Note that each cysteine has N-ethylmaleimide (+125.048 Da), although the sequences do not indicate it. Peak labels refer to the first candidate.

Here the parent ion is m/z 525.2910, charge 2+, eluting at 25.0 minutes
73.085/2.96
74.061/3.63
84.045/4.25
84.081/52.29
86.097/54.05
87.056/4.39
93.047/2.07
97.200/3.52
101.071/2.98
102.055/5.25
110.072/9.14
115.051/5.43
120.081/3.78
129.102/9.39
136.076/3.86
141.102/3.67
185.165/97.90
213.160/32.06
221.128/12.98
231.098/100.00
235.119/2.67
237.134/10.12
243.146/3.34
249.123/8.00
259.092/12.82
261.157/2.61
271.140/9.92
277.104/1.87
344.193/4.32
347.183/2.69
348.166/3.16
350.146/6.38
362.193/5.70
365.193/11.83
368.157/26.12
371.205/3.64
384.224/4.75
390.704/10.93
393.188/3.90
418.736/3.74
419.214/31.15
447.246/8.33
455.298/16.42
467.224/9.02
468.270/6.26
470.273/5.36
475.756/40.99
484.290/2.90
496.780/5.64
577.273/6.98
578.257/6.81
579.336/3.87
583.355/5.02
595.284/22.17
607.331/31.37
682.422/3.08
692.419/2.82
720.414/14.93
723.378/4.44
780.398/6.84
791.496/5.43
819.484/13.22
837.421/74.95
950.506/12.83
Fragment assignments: 231.098 y(2) +PD | 368.157 y(3) +H | 467.224 y(4) +V | 595.284 y(5) +Q | 837.421 y(6) +K(gg) | 419.214 y(6)++ | 950.506 y(7) +L | 475.756 y(7)++ | 213.160 b(2) +VL | 455.298 b(3) +K(gg) | 583.355 b(4) +Q | 682.422 b(5) +V | 819.484 b(6) +H | 350.146 y(3)-H2O | 577.273 y(5)-H2O | 578.257 y(5)-NH3 | 185.165 a(2) | 235.119 int HP | 237.134 int VH | 365.193 int QVH | 371.205 int K(gg)Q | 470.273 int K(gg)QV | 484.290 int LK(gg)Q | 607.331 int K(gg)QVH | 84.045 immonium Q-NH3 | 86.097 immonium L/I | 101.071 immonium Q | 110.072 immonium H
Peptide candidates:
#1 VLK(gg)QVHPD, probability 99%
Modified residues: a diglycine remnant of ubiquitin on K3
Intensity explained: 72%
Bonds covered: 6 of 7
Specificity: one end was not made by the enzyme

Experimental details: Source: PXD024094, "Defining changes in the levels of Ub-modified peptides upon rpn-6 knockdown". Sample species: Caenorhabditis elegans. Recorded for this sample: material: whole worms; genotype: wild type; time: day 5 of adulthood; extract: diGly (K-ε-GG) peptide enrichment; treatment: rpn-6 RNAi. enzyme=trypsin. The mass spectrometer used was Q Exactive HF, with HCD as the fragmentation method.